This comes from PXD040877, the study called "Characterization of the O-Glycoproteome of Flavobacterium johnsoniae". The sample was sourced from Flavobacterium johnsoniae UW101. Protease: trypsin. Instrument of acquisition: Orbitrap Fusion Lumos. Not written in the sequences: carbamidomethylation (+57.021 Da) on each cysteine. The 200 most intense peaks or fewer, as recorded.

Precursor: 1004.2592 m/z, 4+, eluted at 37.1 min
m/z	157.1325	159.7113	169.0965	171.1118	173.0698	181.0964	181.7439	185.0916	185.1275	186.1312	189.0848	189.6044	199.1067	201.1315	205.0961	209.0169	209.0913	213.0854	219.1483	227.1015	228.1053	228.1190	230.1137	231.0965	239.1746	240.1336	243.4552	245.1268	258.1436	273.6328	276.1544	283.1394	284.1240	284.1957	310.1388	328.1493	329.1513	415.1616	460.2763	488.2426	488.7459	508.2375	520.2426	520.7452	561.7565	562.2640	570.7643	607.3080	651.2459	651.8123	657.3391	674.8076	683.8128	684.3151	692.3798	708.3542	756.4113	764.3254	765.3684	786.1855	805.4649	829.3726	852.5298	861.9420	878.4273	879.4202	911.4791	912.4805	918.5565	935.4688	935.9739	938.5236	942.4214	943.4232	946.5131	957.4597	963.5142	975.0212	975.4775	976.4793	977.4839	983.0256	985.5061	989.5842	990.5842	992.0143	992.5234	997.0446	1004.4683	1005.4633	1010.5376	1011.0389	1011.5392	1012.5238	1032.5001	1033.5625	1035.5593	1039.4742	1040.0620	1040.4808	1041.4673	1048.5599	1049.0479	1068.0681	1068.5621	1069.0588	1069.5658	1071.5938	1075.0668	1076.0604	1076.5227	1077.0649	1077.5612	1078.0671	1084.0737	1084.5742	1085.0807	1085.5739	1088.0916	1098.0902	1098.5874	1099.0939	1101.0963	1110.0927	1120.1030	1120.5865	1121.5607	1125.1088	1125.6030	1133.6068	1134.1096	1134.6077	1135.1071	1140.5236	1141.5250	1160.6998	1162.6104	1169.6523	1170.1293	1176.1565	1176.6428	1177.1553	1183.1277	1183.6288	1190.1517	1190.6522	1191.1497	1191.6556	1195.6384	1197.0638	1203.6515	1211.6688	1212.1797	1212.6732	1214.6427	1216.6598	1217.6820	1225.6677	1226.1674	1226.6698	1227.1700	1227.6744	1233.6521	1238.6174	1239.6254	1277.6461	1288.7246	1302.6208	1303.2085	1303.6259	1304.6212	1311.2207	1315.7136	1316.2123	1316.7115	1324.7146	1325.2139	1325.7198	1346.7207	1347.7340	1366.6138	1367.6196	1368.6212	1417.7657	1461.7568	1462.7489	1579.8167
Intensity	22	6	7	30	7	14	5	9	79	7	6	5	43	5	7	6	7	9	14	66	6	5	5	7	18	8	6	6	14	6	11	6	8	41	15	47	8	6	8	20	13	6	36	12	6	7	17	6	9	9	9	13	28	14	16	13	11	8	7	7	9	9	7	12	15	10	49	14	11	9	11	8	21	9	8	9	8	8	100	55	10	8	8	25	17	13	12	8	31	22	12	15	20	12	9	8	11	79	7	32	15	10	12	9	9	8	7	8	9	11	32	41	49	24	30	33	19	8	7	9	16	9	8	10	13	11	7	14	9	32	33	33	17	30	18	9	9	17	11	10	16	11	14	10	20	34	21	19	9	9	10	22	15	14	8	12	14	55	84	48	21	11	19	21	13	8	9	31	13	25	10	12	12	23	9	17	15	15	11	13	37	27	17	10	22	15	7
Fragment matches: 276.1544 y2 +EK | 460.2763 y4 +AL | 607.3080 y5 +M(ox) | 708.3542 y6 +T | 942.4214 y8 +SM(ox) | 1039.4742 y9 +P | 520.2426 y9^2 | 1140.5236 y10 +T | 570.7643 y10^2 | 1366.6138 y12 +PE | 683.8128 y12^2 | 185.1275 b2 +IA | 284.1957 b3 +V | 1033.5625 b10 | 1162.6104 b11 +E | 1233.6521 b12 +A | 1346.7207 b13 +L | 1461.7568 b14 +D | 1077.0649 b20^2 | 1133.6068 b21^2 +I | 1190.1517 b22^2 +L | 1225.6677 b23^2 +A | 1324.7146 b25^2 +PT | 258.1436 y2-H2O | 878.4273 y8-CH4SO | 975.4775 y9-CH4SO | 488.2426 y9-CH4SO^2 | 1076.5227 y10-CH4SO | 561.7565 y10-H2O^2 | 1302.6208 y12-CH4SO | 651.8123 y12-CH4SO^2 | 674.8076 y12-H2O^2 | 1010.5376 b19-H2O^2 | 1068.0681 b20-H2O^2 | 1216.6598 b23-H2O^2 | 1315.7136 b25-H2O^2 | 1316.2123 b25-NH3^2 | 157.1325 a2 | 1134.6077 a11 | 310.1388 internal TPE-H2O | 328.1493 internal TPE | 651.2459 internal PSM(ox)TM(ox)A | 186.1312 b2+i | 329.1513 internal TPE+i | 488.7459 y9-CH4SO^2+i | 520.7452 y9^2+i | 684.3151 y12^2+i | 943.4232 y8+i | 976.4793 y9-CH4SO+i | 977.4839 y9-CH4SO+2i | 1011.0389 b19-H2O^2+i | 1011.5392 b19-H2O^2+2i | 1040.4808 y9+i | 1068.5621 b20-H2O^2+i | 1069.0588 b20-H2O^2+2i | 1069.5658 b20-H2O^2+3i | 1077.5612 b20^2+i | 1078.0671 b20^2+2i | 1134.1096 b21^2+i | 1141.5250 y10+i | 1190.6522 b22^2+i | 1191.1497 b22^2+2i | 1191.6556 b22^2+3i | 1226.1674 b23^2+i | 1226.6698 b23^2+2i | 1227.1700 b23^2+3i | 1303.6259 y12-CH4SO+i | 1304.6212 y12-CH4SO+2i | 1316.7115 b25-NH3^2+i | 1325.2139 b25^2+i | 1325.7198 b25^2+2i | 1347.7340 b13+i | 1367.6196 y12+i | 1368.6212 y12+2i | 1462.7489 b14+i
Peptide call: IAVFGSTTQKEALDHGLRIDILAPTPETPSM(ox)TM(ox)ALEK, 90%
Elemental formula: C175H289N45O58S2; Theoretical neutral mass: 4013.0490 Da; Precursor mass error: -10.3 ppm; Backbone bonds with an ion: 19 of 36; Protein's organism: Flavobacterium johnsoniae